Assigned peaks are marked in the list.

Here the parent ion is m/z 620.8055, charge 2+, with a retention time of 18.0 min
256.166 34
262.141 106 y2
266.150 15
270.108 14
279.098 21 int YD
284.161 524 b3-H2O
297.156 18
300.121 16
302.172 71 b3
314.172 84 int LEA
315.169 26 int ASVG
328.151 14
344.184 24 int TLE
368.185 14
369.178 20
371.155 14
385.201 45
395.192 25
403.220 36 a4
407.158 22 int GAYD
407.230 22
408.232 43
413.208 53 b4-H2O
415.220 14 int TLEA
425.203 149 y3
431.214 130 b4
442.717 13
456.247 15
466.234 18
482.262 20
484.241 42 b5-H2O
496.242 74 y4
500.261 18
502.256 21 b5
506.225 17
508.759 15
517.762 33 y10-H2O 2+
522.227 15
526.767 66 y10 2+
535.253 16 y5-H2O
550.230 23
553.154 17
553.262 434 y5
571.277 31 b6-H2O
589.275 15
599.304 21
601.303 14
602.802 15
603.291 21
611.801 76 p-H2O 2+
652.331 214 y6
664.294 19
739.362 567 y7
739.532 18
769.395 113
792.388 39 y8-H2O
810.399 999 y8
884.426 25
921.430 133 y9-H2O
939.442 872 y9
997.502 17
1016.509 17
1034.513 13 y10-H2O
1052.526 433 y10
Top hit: STLEASVGAYDK
Conf.: very high
Modifications: none | Molecular formula: C53H85N13O21 | Calculated monoisotopic mass: 1239.5983 Da | Precursor mass error: -1.5 ppm | Share of listed intensity explained: 88% | Cleavages seen: 9 of 11 | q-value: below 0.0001 | Neutral mass: 1239.596 Da | Residues whose order the peaks leave open: S1-T2, D11-K12
Likely interfering peptide: ELLDPATNPNR [z=2] - y4 = 500.261, y5 = 601.303, y7 = 769.395, y8 = 884.426, y9 = 997.502

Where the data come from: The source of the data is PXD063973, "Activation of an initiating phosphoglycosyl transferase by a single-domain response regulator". Species sampled: Myxococcus xanthus DK 1622. Protease: trypsin. Which instrument and fragmentation? Orbitrap Exploris 480 and HCD.